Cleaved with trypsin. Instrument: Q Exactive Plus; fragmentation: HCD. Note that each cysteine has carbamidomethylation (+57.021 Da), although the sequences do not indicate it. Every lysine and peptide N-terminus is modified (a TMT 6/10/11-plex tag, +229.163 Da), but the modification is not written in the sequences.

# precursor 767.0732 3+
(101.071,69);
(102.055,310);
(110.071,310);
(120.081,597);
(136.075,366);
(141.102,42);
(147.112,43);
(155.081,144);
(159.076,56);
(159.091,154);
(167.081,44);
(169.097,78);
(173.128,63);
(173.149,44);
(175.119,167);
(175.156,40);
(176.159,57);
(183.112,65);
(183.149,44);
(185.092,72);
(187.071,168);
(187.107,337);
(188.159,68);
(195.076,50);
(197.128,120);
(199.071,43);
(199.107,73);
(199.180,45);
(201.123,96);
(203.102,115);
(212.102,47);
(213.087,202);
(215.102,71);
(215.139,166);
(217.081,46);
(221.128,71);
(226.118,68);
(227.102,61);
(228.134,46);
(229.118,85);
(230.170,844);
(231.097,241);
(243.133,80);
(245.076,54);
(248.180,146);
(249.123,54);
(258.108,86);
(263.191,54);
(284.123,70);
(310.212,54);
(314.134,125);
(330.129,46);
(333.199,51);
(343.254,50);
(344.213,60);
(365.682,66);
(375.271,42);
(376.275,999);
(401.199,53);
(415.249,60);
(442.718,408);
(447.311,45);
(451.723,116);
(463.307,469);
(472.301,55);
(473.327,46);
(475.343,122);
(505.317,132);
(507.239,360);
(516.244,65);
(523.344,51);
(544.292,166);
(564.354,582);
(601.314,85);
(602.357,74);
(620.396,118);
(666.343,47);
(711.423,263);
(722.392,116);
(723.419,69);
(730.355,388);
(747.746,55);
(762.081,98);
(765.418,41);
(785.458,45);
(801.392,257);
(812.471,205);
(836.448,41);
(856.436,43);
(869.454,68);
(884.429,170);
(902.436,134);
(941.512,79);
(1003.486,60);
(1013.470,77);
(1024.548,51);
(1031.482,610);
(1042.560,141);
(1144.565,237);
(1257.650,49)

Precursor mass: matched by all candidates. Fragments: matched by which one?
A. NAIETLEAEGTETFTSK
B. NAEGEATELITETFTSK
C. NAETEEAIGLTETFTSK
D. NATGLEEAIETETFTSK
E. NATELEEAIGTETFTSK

B

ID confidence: 0.99
Fragment ions: {"y1": 376.275, "y2": 463.307, "y3": 564.354, "y4": 711.423, "y5": 812.471, "y6": 941.512, "y7": 1042.560, "b1": 344.213, "b2": 415.249, "b3": 544.292, "b4": 601.314, "b5": 730.355, "b6": 801.392, "b7": 902.436, "b8": 1031.482, "b9": 1144.565, "b10": 1257.650, "y7-H2O": 1024.548, "y14-H2O(2+)": 869.454, "b7-H2O": 884.429, "b8-H2O": 1013.470, "a8": 1003.486, "internal-EG-CO": 159.076, "internal-EG": 187.071, "internal-IT-H2O": 197.128, "internal-TE-CO": 203.102, "internal-TE-H2O": 213.087, "internal-IT": 215.139, "internal-TF-CO": 221.128, "internal-TE": 231.097, "internal-EL": 243.133, "internal-TF": 249.123, "internal-AEG": 258.108, "imm(E)": 102.055, "imm(F)": 120.081, "intact tag": 230.170}